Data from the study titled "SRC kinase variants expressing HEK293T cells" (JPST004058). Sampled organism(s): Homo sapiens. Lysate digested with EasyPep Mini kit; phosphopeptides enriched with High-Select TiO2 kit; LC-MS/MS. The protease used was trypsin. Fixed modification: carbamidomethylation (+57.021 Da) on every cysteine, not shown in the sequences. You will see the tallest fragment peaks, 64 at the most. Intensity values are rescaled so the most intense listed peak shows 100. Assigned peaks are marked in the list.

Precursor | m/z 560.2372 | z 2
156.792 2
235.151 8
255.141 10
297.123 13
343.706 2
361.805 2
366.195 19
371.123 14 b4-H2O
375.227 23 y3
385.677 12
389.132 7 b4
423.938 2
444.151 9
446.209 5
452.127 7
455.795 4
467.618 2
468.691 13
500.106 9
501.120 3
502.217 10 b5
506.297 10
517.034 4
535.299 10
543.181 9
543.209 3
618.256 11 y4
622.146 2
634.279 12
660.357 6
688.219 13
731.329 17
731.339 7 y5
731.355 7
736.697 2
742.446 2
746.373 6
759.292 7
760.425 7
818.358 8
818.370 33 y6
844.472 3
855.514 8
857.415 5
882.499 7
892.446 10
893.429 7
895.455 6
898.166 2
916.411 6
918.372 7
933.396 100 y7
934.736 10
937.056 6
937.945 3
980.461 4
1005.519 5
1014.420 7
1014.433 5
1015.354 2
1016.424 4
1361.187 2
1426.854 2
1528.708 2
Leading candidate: DADSLY(+79.97)VEK (secure, 99%)
Modified residues: phosphorylation on Y6
Chemical formula: C45H71N10O21P
Calculated monoisotopic mass: 1118.4533 Da
Precursor mass error: +5.9 ppm
Explained intensity: 36%
Bond coverage: 5 of 8
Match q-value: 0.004
Species: Homo sapiens
Precursor neutral mass: 1118.460 Da
Peptide ends: one end was not made by the enzyme